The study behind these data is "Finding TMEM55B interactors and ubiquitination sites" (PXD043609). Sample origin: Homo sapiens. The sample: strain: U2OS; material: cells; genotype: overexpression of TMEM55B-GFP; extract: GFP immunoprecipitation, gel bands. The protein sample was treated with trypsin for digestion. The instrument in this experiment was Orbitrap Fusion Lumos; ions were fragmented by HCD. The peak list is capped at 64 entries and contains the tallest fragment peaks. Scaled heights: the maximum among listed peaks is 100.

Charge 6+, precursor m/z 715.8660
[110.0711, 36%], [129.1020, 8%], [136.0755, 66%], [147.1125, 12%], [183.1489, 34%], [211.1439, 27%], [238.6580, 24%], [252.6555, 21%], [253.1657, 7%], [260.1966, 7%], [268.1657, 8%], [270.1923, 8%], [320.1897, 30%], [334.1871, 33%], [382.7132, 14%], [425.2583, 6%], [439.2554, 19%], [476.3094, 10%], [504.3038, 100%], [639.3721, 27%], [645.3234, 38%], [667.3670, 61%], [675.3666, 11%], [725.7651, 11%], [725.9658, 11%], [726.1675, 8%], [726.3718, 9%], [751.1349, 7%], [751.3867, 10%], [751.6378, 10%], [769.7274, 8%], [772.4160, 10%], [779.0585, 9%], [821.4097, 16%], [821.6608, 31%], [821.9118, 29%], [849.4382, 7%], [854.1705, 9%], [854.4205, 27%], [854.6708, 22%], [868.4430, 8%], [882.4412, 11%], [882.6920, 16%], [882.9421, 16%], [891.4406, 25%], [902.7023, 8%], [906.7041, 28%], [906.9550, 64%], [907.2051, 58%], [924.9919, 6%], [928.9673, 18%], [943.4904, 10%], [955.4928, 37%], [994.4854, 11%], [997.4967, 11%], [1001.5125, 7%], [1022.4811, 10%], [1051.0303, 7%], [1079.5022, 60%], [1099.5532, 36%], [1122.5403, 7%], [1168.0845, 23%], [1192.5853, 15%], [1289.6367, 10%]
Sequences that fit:
- LRPHYPLMPTRPVPSYIQRPDYADHPLGMSESEQALK, good, 90%
Modifications: none
Cleavages seen: 14 of 36
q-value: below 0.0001
Source protein: Methionine aminopeptidase 1 (METAP1, P53582)
Precursor neutral mass: 4289.152 Da
Order not shown by the fragments: L1-R2, P3-H4, M8-D24, S30-E31, S32-A35
Marked peaks: immonium H at 110.0711; y1-18 at 129.1020; immonium Y at 136.0755; y1 at 147.1125; PL-28 internal at 183.1489; PL internal at 211.1439; b4^2+ at 252.6555; b2-17 at 253.1657; y2 at 260.1966; PLG internal at 268.1657; b2 at 270.1923; b5^2+ at 334.1871; b6^2+ at 382.7132; b7^2+ at 439.2554; a4 at 476.3094; b4 at 504.3038; a5 at 639.3721; y12^2+ at 645.3234; b5 at 667.3670; y6 at 675.3666; y8 at 891.4406; b24^3+ at 955.4928; y9 at 1022.4811; y10 at 1079.5022; y11 at 1192.5853; y12 at 1289.6367